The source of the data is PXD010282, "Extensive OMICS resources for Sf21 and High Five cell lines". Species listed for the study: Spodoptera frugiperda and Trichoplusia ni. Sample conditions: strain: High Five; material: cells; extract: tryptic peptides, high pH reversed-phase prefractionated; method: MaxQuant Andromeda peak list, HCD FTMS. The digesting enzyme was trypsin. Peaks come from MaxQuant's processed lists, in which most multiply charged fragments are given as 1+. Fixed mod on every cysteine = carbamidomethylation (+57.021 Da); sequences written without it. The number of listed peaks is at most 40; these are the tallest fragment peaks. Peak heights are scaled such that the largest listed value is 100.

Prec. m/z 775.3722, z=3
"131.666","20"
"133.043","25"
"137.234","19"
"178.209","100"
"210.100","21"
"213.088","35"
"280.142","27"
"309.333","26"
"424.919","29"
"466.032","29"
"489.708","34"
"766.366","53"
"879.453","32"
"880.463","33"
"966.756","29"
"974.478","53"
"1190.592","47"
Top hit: AAHVFFTEACPDVLFDELSR, probability 0.90
Mods: only the fixed ones
Monoisotopic mass: 2323.0943 Da
Backbone bonds with an ion: 5 of 19
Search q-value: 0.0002
From protein: Protein ROP isoform X1 (LOC113492505, A0A7E5VBW4)
Neutral mass: 2323.095 Da
Order not fixed by the main ion series: A1-H3, V4-A9, P11-V13, F15-R20
Peak annotations:
y6+	766.366
y7+	879.453
y10+	1190.592
b3+	280.142
b9+	974.478
imm. C(cam)	133.043
y7+ isotope	880.463